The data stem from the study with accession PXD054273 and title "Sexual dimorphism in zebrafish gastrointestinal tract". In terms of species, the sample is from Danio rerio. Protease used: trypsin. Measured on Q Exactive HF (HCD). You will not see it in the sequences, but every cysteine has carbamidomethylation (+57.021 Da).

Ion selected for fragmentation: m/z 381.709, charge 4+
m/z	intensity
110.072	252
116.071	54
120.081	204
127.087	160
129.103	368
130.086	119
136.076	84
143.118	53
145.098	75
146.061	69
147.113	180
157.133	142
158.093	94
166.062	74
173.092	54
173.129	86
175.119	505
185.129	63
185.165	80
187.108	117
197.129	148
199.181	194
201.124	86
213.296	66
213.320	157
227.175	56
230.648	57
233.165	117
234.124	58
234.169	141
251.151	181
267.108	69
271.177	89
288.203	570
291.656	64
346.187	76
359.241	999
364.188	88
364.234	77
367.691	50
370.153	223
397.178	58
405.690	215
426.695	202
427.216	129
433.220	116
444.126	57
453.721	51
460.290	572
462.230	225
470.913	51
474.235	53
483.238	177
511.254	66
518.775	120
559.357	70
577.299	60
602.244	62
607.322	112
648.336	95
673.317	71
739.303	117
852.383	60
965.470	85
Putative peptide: ILHENKDDVTALR
ID confidence: 0.99
PTMs: none; Bond coverage: 9 of 12; Protein match: Signal recognition particle subunit SRP72 (srp72, A0AC58H971); Position in protein: 34-46
Peaks accounted for:
110.072	252	Imm-H
116.071	54	unknown
120.081	204	unknown
127.087	160	unknown
129.103	368	unknown
130.086	119	unknown
136.076	84	unknown
143.118	53	unknown
145.098	75	internal-TA-CO
146.061	69	unknown
147.113	180	unknown
157.133	142	internal-AL-CO
158.093	94	y1-NH3
166.062	74	unknown
173.092	54	internal-TA
173.129	86	internal-VT-CO
175.119	505	y1
185.129	63	internal-AL
185.165	80	unknown
187.108	117	unknown
197.129	148	unknown
199.181	194	a2
201.124	86	internal-VT
213.296	66	unknown
213.320	157	unknown
227.175	56	b2
230.648	57	y4^2+
233.165	117	unknown
234.124	58	unknown
234.169	141	unknown
251.151	181	internal-LH
267.108	69	internal-HE
271.177	89	y2-NH3
288.203	570	y2
291.656	64	unknown
346.187	76	unknown
359.241	999	y3
364.188	88	unknown
364.234	77	b3
367.691	50	unknown
370.153	223	unknown
397.178	58	unknown
405.690	215	unknown
426.695	202	unknown
427.216	129	unknown
433.220	116	y11^3+
444.126	57	unknown
453.721	51	unknown
460.290	572	y4
462.230	225	unknown
470.913	51	y12^3+
474.235	53	b8-H2O^2+
483.238	177	b8^2+
511.254	66	unknown
518.775	120	unknown
559.357	70	y5
577.299	60	unknown
602.244	62	unknown
607.322	112	b5
648.336	95	unknown
673.317	71	unknown
739.303	117	unknown
852.383	60	unknown
965.470	85	b8